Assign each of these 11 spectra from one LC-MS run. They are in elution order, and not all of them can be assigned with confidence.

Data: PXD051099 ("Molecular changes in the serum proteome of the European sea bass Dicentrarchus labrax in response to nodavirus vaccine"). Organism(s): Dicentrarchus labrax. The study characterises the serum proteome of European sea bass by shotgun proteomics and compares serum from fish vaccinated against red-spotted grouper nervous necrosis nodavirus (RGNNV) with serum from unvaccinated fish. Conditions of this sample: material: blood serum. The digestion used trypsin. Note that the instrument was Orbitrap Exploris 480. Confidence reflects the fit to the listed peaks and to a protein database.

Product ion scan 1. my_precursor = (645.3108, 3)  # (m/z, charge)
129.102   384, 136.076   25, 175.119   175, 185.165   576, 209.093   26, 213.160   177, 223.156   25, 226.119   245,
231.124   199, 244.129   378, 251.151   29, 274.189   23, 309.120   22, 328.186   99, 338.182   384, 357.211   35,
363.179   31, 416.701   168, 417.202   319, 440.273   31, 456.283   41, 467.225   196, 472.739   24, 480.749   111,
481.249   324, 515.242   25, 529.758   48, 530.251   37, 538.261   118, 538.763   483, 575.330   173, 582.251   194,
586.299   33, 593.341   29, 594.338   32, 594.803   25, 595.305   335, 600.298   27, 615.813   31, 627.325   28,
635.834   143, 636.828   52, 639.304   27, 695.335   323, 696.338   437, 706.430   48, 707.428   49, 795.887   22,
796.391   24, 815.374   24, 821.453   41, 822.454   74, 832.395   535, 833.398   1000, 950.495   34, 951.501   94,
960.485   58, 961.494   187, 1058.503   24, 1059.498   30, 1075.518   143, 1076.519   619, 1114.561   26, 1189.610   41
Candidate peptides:
1. QSQSLC(+57.02)AGEQEYIHKR | 90%
PTMs: carbamidomethylation on C6
Precursor error: -0.3 ppm
Matched intensity: 3%
Fragment assignments: {"175.119": "y(1)", "440.273": "y(3)", "615.813": "y(10)++", "639.304": "prec-H2O+++", "136.076": "Y immonium", "796.391": "y(13)++ iso1", "795.887": "y(13)++"}

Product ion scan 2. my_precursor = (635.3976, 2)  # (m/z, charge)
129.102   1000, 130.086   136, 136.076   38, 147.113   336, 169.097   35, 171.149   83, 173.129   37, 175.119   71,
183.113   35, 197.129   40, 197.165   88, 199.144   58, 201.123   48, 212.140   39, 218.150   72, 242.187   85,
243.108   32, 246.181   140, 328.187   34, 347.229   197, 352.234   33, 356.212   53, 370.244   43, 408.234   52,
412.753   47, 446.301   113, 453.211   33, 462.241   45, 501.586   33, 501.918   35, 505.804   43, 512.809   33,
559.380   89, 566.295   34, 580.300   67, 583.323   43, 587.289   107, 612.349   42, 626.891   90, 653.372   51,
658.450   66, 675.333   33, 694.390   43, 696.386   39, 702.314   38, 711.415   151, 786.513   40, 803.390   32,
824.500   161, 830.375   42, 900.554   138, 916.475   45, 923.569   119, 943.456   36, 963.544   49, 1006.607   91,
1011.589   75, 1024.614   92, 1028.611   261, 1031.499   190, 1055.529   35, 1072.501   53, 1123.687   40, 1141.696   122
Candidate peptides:
1. KIQNQVIVTVK | 99%
PTMs: none
Precursor error: -0.8 ppm
Matched intensity: 71%
Fragment assignments: {"129.102": "y(1)-H2O", "147.113": "y(1)", "1028.611": "y(9)", "347.229": "y(3)", "824.500": "b(7)", "711.415": "b(6)", "246.181": "y(2)", "900.554": "y(8)", "130.086": "y(1)-NH3", "1141.696": "y(10)", "923.569": "b(8)", "446.301": "y(4)", "1024.614": "b(9)", "1006.607": "b(9)-H2O", "626.891": "prec-NH3++", "559.380": "y(5)", "242.187": "b(2)", "1011.589": "y(9)-NH3", "658.450": "y(6)", "356.212": "b(6)++", "201.123": "VT internal", "412.753": "b(7)++", "370.244": "b(3)", "694.390": "b(6)-NH3", "505.804": "y(9)-H2O++", "612.349": "b(5)", "786.513": "y(7)", "1123.687": "b(10)", "173.129": "VT-CO internal", "183.113": "VT-H2O internal", "512.809": "b(9)++", "352.234": "b(3)-H2O", "243.108": "QN internal"}
Likely co-fragmented peptide: VVELQDPNSNR (2+), giving y(1) 175.119, b(2) 199.144, b(3) 328.187, y(5) 587.289, y(6) 702.314, y(7) 830.375, y(8) 943.456, y(9) 1072.501

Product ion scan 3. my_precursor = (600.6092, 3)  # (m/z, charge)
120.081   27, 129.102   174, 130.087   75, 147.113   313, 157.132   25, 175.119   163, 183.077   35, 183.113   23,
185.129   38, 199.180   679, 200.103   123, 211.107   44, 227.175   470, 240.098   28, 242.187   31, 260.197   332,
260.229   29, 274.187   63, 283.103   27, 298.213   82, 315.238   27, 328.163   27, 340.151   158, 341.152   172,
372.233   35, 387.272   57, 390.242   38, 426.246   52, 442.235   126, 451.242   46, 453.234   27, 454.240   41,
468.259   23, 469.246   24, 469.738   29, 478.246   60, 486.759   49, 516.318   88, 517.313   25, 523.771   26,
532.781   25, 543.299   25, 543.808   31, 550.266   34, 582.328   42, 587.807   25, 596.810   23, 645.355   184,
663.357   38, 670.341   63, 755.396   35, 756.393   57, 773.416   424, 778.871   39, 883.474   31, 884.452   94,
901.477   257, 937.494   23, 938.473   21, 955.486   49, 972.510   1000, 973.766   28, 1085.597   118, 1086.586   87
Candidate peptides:
1. ENGC(+57.02)FEQSGKLFNNR | 90%
PTMs: carbamidomethylation on C4
Precursor error: +0.0 ppm
Matched intensity: 7%
Fragment assignments: {"175.119": "y(1)", "670.341": "y(11)++", "778.871": "y(13)++", "663.357": "y(5)", "550.266": "y(4)", "120.081": "F immonium", "283.103": "b(3)-H2O", "523.771": "y(9)-NH3++", "587.807": "y(10)-H2O++", "596.810": "y(10)++", "468.259": "y(8)++"}
Likely co-fragmented peptide: ILAQQEEIVR (2+), giving b(2) 227.175, y(2) 274.187, b(3) 298.213, y(3) 387.272, y(5) 645.355, y(6) 773.416, y(7) 901.477, y(8) 972.510, y(9) 1085.597

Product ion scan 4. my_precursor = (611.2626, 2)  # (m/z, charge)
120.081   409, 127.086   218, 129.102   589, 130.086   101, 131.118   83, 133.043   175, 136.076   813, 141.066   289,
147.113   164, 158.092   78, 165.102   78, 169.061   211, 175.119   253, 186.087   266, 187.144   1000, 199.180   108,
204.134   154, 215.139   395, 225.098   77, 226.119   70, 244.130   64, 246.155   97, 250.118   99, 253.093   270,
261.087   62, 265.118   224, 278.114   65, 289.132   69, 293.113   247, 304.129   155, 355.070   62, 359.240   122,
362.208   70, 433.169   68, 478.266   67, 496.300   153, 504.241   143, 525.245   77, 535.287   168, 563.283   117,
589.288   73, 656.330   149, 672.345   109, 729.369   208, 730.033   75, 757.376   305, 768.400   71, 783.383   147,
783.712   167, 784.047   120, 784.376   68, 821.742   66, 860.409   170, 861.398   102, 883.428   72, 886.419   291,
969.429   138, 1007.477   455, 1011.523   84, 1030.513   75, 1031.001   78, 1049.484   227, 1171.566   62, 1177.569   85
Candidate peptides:
1. DHGDFSPFDGK | 90%
PTMs: none
Precursor error: +0.7 ppm
Matched intensity: 18%
Fragment assignments: {"129.102": "y(1)-H2O", "120.081": "F immonium", "253.093": "b(2)", "147.113": "y(1)", "204.134": "y(2)", "969.429": "y(9)", "563.283": "y(5)", "130.086": "y(1)-NH3", "225.098": "a(2)"}

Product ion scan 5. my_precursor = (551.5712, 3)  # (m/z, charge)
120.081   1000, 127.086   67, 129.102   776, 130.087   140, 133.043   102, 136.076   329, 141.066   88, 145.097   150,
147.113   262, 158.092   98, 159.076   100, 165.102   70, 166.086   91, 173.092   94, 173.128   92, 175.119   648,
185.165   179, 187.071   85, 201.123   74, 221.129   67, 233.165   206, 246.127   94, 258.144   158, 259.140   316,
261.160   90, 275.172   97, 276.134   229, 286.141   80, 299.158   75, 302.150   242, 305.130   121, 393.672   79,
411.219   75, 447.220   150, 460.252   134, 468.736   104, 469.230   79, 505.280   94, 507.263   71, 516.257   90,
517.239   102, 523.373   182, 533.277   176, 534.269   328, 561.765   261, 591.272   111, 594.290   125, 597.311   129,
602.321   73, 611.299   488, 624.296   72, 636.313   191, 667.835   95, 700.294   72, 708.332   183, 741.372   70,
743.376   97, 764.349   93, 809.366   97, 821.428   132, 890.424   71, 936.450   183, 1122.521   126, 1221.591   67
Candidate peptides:
1. ANAHC(+57.02)MLM(+15.99)NFGDQK | 50%
2. ANAHC(+57.02)M(+15.99)LMNFGDQK | 40%
The fragments leave the site open.
Fragment assignments for the leading candidate: {"120.081": "F immonium", "129.102": "y(1)-H2O", "147.113": "y(1)", "708.332": "y(6)", "258.144": "y(2)-NH3", "447.220": "y(4)", "130.087": "y(1)-NH3", "594.290": "y(5)", "133.043": "C(cam) immonium", "158.092": "a(2)", "275.172": "y(2)"}
Likely co-fragmented peptide: ATFIVGEDGKMTASAR (3+), giving b(2) 173.092, y(1) 175.119, y(6) 636.313, y(8) 821.428, b(9) 890.424, y(11) 1122.521, y(12) 1221.591

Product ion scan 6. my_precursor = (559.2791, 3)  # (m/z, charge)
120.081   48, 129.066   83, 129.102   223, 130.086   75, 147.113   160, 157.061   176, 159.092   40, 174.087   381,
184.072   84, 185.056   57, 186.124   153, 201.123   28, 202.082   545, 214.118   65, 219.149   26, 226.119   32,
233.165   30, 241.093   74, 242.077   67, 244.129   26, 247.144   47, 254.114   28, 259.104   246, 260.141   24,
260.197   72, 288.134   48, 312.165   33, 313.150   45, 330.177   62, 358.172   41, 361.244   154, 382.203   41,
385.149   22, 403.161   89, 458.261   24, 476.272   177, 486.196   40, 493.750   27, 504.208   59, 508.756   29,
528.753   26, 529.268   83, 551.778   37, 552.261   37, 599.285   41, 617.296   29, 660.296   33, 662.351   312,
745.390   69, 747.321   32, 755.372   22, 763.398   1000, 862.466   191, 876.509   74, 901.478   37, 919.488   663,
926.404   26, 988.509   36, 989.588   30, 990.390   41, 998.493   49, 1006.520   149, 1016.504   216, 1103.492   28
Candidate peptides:
1. NVVFIIDQSGSM(+15.99)HGR | 90%
PTMs: oxidation on M12
Precursor error: +0.4 ppm
Matched intensity: 6%
Fragment assignments: {"186.124": "a(2)", "214.118": "b(2)", "120.081": "F immonium", "660.296": "y(6)", "747.321": "y(7)", "1103.492": "y(10)", "926.404": "y(9)-CH4SO"}

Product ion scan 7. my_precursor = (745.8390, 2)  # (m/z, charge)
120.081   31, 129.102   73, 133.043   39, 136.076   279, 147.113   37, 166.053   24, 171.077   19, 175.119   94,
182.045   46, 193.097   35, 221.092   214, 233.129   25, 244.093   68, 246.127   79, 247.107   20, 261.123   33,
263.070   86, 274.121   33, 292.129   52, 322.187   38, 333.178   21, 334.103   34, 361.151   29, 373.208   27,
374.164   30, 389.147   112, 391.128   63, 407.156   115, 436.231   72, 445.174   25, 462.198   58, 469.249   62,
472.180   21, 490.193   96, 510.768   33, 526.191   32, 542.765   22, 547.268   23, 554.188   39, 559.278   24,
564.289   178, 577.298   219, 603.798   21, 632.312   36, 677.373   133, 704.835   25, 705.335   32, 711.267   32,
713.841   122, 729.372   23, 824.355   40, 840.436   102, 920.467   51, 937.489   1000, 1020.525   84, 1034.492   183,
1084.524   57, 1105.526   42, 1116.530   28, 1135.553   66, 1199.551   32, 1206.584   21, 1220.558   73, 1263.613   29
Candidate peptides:
1. YGADM(+15.99)PYIQNFR | 99%
PTMs: oxidation on M5
Precursor error: -1.7 ppm
Matched intensity: 71%
Fragment assignments: {"937.489": "y(7)", "136.076": "Y immonium", "221.092": "b(2)", "564.289": "y(4)", "677.373": "y(5)", "713.841": "prec-CH4SO++", "407.156": "b(4)", "389.147": "b(4)-H2O", "840.436": "y(6)", "490.193": "b(5)-CH4SO", "175.119": "y(1)", "263.070": "DM(+15.99) internal", "1020.525": "y(8)-CH4SO", "436.231": "y(3)", "244.093": "GAD internal", "1135.553": "y(9)-CH4SO", "391.128": "GADM(+15.99) internal", "469.249": "y(7)++", "1084.524": "y(8)", "292.129": "b(3)", "920.467": "y(7)-NH3", "554.188": "b(5)", "322.187": "y(2)", "193.097": "a(2)", "510.768": "y(8)-CH4SO++", "274.121": "b(3)-H2O", "261.123": "PY internal", "1199.551": "y(9)", "120.081": "F immonium", "1263.613": "y(11)-CH4SO", "233.129": "PY-CO internal", "542.765": "y(8)++", "1206.584": "y(10)-CH4SO"}

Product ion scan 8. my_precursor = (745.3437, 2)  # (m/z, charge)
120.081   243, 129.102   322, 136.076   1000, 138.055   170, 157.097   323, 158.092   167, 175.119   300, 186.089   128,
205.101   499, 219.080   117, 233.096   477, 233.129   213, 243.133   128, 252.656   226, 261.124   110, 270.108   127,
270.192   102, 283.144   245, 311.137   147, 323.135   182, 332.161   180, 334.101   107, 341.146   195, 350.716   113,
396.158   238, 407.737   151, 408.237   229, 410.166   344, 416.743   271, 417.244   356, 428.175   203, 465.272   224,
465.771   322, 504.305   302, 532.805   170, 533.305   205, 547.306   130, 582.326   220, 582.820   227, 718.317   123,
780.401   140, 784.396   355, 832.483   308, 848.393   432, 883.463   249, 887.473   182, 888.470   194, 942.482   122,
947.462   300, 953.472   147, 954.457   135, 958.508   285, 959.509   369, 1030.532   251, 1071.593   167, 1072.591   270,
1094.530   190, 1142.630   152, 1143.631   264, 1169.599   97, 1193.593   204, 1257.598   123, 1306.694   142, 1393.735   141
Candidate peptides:
1. TMYFVSDNM(+15.99)PLR | 90%
PTMs: oxidation on M9
Precursor error: -0.9 ppm
Matched intensity: 35%
Fragment assignments: {"136.076": "Y immonium", "205.101": "a(2)", "233.096": "b(2)", "848.393": "y(7)", "784.396": "y(7)-CH4SO", "175.119": "y(1)", "947.462": "y(8)", "1030.532": "y(9)-CH4SO", "883.463": "y(8)-CH4SO", "120.081": "F immonium", "396.158": "b(3)", "1193.593": "y(10)-CH4SO", "1094.530": "y(9)", "158.092": "y(1)-NH3", "1257.598": "y(10)", "270.192": "y(2)-H2O"}

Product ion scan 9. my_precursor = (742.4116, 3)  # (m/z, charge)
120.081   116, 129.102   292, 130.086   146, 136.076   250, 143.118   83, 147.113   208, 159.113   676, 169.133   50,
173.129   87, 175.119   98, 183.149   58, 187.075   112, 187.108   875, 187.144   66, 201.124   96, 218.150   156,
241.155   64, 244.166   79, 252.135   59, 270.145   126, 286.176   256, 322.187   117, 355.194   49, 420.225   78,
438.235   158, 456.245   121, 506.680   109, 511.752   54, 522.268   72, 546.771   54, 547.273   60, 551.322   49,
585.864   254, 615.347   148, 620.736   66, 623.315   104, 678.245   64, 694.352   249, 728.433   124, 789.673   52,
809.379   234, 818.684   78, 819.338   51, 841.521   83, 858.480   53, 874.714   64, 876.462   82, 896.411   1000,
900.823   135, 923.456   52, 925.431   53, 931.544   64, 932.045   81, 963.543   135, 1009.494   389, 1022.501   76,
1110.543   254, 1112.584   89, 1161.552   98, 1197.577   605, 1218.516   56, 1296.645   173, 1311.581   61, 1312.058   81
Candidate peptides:
1. EGIPLM(+15.99)QISKGDVLISVAGGPK | 90%
PTMs: oxidation on M6
Precursor error: -0.3 ppm
Matched intensity: 14%
Fragment assignments: {"129.102": "y(1)-H2O", "147.113": "y(1)", "615.347": "y(7)", "130.086": "y(1)-NH3", "963.543": "y(19)++", "728.433": "y(8)", "841.521": "y(9)", "932.045": "y(19)-CH4SO++ iso1", "244.166": "y(2)", "931.544": "y(19)-CH4SO++", "858.480": "y(17)++"}

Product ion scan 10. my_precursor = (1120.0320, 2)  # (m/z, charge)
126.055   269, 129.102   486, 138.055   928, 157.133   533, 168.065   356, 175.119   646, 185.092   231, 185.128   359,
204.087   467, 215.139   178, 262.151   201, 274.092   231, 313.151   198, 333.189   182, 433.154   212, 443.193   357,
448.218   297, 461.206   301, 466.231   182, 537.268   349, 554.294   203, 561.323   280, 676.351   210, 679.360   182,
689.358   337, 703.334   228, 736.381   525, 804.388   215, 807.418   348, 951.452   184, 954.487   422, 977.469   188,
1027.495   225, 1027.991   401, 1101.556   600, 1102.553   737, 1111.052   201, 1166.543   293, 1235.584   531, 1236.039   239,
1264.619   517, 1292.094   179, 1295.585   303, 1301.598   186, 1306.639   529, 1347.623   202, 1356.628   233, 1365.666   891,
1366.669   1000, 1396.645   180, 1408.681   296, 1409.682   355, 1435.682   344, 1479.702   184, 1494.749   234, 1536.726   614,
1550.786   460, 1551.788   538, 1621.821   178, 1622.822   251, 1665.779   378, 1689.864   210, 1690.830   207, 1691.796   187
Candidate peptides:
1. LDMTLETEADTTELDTELAK | 90%
PTMs: none
Precursor error: +1.5 ppm
Matched intensity: 21%
Fragment assignments: {"1102.553": "y(10)-H2O", "1536.726": "y(14)", "1306.639": "y(12)", "129.102": "y(1)-H2O", "1665.779": "y(15)", "443.193": "b(4)-H2O", "1435.682": "y(13)", "461.206": "b(4)", "561.323": "y(5)", "703.334": "b(6)", "804.388": "b(7)", "676.351": "y(6)"}
Likely co-fragmented peptide: MNKDGMTTSGTNTLQSPLALENTFDAGLDASR (3+), giving y(1) 175.119, y(2) 262.151, y(3) 333.189, y(4) 448.218, y(7) 689.358, y(9) 951.452, y(11) 1166.543, y(12) 1295.585, y(13) 1408.681, y(14) 1479.702

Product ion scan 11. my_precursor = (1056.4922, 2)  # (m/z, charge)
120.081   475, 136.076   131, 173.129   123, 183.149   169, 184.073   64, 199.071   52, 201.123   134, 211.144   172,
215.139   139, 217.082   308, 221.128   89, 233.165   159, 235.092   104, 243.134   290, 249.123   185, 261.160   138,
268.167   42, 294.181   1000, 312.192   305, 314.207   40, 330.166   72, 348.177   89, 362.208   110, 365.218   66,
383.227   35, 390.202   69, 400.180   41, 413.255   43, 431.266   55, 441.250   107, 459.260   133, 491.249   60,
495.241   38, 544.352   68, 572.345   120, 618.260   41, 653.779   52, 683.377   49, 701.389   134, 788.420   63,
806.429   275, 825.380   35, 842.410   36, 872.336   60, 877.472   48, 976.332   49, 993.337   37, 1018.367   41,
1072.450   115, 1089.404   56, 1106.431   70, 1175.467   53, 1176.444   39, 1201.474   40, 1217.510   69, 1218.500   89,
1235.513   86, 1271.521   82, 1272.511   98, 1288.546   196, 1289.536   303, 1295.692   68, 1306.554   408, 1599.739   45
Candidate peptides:
1. SILGNDNQDDYAPLTFLES | 99%
PTMs: none
Precursor error: +0.2 ppm
Matched intensity: 83%
Fragment assignments: {"294.181": "PLT-H2O internal", "120.081": "F immonium", "1306.554": "b(12)", "217.082": "y(2)-H2O", "312.192": "PLT internal", "1289.536": "b(12)-NH3", "243.134": "LE internal", "806.429": "y(7)", "1288.546": "b(12)-H2O", "249.123": "TF internal", "211.144": "PL internal", "183.149": "PL-CO internal", "233.165": "FL-CO internal", "215.139": "LT internal", "261.160": "FL internal", "701.389": "PLTFLE internal", "201.123": "b(2)", "459.260": "PLTF internal", "136.076": "Y immonium", "173.129": "a(2)", "572.345": "PLTFL internal", "1072.450": "b(10)", "362.208": "LTF internal", "235.092": "y(2)", "1218.500": "b(11)-NH3", "348.177": "y(3)", "221.128": "TF-CO internal", "1235.513": "b(11)", "330.166": "y(3)-H2O", "1217.510": "b(11)-H2O", "390.202": "FLE internal", "788.420": "y(7)-H2O", "491.249": "TFLE internal", "877.472": "y(8)", "1599.739": "b(15)-H2O", "400.180": "LGND internal", "314.207": "b(3)", "495.241": "y(4)", "842.410": "b(8)", "383.227": "APLT internal", "825.380": "b(8)-NH3"}